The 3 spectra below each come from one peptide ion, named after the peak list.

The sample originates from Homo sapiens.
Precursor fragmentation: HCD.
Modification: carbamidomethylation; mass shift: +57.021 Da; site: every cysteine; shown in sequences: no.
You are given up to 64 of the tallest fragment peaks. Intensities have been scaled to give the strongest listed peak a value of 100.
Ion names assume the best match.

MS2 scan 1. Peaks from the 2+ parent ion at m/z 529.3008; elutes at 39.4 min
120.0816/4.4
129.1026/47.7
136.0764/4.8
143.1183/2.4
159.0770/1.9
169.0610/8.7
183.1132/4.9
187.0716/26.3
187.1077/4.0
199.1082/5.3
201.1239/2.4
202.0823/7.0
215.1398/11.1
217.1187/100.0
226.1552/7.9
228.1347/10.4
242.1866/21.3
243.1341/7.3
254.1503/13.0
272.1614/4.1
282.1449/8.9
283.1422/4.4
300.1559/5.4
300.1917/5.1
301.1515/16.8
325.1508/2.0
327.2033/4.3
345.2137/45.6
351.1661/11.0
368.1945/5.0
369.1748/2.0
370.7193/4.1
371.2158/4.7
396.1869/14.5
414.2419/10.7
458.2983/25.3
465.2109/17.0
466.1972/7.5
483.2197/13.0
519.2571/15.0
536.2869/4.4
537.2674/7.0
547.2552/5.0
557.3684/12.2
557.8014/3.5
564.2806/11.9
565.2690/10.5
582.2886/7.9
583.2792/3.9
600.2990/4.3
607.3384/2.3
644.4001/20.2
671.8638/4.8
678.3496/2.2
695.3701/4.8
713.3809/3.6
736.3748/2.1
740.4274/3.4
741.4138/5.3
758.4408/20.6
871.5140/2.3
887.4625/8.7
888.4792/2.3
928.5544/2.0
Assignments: 217.1187 y2, 345.2137 y3, 458.2983 y4, 557.3684 y5, 644.4001 y6, 758.4408 y7, 928.5544 y9, 187.0716 b2, 300.1559 b3, 600.2990 b6, 713.3809 b7, 199.1082 y2-18, 327.2033 y3-18, 740.4274 y7-18, 741.4138 y7-17, 370.7193 y7-18^2, 371.2158 y7-17^2, 169.0610 b2-18, 282.1449 b3-18, 396.1869 b4-18, 483.2197 b5-18, 582.2886 b6-18, 583.2792 b6-17, 695.3701 b7-18, 159.0770 a2, 272.1614 a3, 187.1077 internal-SV, 202.0823 internal-NS, 226.1552 internal-KP, 228.1347 internal-LN, 242.1866 internal-IK, 283.1422 internal-NSV-18, 300.1917 internal-SVI, 301.1515 internal-NSV
Proposed sequence: EGLNSVIKPT
Est. probability: 0.99

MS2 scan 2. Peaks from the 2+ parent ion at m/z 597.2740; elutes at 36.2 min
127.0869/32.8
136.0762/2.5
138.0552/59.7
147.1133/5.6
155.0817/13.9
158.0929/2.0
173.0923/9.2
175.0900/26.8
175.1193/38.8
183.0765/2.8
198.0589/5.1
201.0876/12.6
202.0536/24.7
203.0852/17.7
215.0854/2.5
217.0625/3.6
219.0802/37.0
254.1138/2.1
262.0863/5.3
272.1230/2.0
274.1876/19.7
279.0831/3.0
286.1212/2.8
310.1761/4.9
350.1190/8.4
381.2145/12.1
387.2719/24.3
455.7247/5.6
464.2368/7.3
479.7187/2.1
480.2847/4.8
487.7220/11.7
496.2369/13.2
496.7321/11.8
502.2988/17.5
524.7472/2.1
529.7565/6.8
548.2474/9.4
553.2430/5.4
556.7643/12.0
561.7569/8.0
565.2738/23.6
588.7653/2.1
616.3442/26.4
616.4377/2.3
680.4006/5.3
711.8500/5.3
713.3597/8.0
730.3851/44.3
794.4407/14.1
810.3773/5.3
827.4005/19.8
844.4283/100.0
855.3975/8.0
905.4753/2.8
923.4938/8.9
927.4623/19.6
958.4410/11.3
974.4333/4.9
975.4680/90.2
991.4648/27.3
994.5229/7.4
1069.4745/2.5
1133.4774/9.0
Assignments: 175.1193 y1, 274.1876 y2, 387.2719 y3, 502.2988 y4, 616.3442 y5, 730.3851 y6, 844.4283 y7, 975.4680 y8, 561.7569 y9^2, 219.0802 b2, 350.1190 b3, 158.0929 y1-17, 713.3597 y6-17, 827.4005 y7-17, 958.4410 y8-17, 529.7565 y9-64^2, 553.2430 y9-17^2, 155.0817 b2-64, 286.1212 b3-64, 565.2738 precursor-64^2, 588.7653 precursor-17^2, 279.0831 internal-M[Oxidation]M
Proposed sequence: AM[Oxidation]MNNNDLVR
Est. probability: 0.90
Next best: AMM[Oxidation]NNNDLVR, 0.10

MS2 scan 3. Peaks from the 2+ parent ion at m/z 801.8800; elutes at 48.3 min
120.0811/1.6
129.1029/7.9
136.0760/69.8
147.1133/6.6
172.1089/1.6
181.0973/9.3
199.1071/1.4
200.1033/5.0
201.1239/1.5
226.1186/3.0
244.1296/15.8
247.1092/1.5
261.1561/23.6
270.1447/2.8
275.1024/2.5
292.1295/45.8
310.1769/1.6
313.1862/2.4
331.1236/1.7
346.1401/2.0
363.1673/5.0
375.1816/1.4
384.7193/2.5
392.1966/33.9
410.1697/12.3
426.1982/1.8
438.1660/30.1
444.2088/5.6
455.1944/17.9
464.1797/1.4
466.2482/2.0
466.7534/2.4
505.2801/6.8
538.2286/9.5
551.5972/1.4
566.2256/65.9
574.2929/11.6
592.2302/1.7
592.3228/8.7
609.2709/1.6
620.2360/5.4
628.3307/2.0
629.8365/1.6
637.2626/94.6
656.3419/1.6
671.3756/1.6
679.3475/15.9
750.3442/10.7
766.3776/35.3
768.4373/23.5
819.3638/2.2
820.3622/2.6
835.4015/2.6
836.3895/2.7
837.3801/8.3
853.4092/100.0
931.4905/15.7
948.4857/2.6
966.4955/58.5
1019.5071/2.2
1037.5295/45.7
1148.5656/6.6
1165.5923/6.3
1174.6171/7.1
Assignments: 147.1133 y1, 261.1561 y2, 392.1966 y3, 505.2801 y4, 679.3475 y6, 766.3776 y7, 853.4092 y8, 966.4955 y9, 1037.5295 y10, 1165.5923 y11, 275.1024 b2, 438.1660 b3, 566.2256 b4, 637.2626 b5, 750.3442 b6, 837.3801 b7, 129.1029 y1-18, 244.1296 y2-17, 375.1816 y7-17^2, 835.4015 y8-18, 836.3895 y8-17, 948.4857 y9-18, 1148.5656 y11-17, 620.2360 b5-17, 819.3638 b7-18, 247.1092 a2, 410.1697 a3, 538.2286 a4, 609.2709 a5, 172.1089 internal-QA-28, 200.1033 internal-QA, 201.1239 internal-LS, 292.1295 internal-YQ, 313.1862 internal-QAL, 363.1673 internal-YQA, 455.1944 internal-YYQ, 136.0760 Y immonium
Proposed sequence: [Gln->pyro-Glu]-QYYQALSSSSIMNK
Est. probability: 0.99